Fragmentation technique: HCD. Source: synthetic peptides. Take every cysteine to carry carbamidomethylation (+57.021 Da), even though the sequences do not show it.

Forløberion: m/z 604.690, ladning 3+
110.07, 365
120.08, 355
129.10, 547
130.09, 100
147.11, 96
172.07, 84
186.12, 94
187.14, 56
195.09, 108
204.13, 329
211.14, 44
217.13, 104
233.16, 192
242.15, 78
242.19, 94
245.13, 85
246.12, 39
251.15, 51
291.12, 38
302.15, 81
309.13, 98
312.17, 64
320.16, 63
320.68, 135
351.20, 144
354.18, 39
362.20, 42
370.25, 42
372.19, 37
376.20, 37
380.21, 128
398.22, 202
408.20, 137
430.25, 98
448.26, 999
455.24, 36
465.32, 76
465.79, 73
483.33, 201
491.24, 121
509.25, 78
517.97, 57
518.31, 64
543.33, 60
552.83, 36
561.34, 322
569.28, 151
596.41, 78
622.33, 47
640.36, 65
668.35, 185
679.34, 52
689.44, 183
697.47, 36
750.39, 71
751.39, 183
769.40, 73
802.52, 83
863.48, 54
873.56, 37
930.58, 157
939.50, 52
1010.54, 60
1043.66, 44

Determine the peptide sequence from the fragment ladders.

Given a precursor m/z of 604.690 and a charge of 3+, the neutral mass equals 1811.048 Da.

y series | from C-terminus | start H2O + H+ (19.018):
y1 147.11: +128.09 = K
y2 204.13: +57.02 = G
y3 351.20: +147.07 = F
y4 448.26: +97.06 = P
y5 561.34: +113.08 = L/I
y6 689.44: +128.10 = K
y7 802.52: +113.08 = L/I
y8 873.56: +71.04 = A
y9 930.58: +57.02 = G
y10 1043.66: +113.08 = L/I
How far from the last y ion to MH+? 768.40 = an open gap

From the N-terminus, the b series, with one proton (1.007) as its origin:
b 398.22: +397.21 = an open gap
b 455.24: +57.02 = G
b 569.28: +114.04 = N
b 668.35: +99.07 = V
b 769.40: +101.05 = T
b 939.50: +170.10 = a gap (could be A + V, or G + L/I, in either order)
b 1010.54: +71.04 = A

From these steps alone: [397.21]GNVTLGALKLPFGK. Leu and Ile weigh the same, so both are written L.

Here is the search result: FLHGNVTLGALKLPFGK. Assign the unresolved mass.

397.21 = FLH (calculated 397.211)
Its calculated mass is 1811.046 Da, and the precursor gives 1811.048.

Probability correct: 99%
Ions assigned:
110.07,immonium H
120.08,immonium F
129.10,y1-H2O
130.09,y1-NH3
147.11,y1
172.07,int. GN
186.12,y2-H2O
195.09,int. HG
204.13,y2
211.14,int. LP
217.13,int. PF-CO
233.16,a2
242.15,int. LGA
242.19,int. LK
245.13,int. PF
251.15,int. LH
302.15,int. PFG
309.13,int. HGN
351.20,y3
370.25,int. GALK
372.19,int. GNVT
376.20,b7-H2O²⁺
380.21,b3-H2O
398.22,b3
408.20,int. HGNV
430.25,y4-H2O
448.26,y4
455.24,b4
465.79,y9²⁺
517.97,y15³⁺
518.31,y15³⁺ M+1
561.34,y5
569.28,b5
640.36,a6
668.35,b6
689.44,y6
751.39,b7-H2O
769.40,b7
802.52,y7
873.56,y8
930.58,y9
939.50,b9
1010.54,b10
1043.66,y10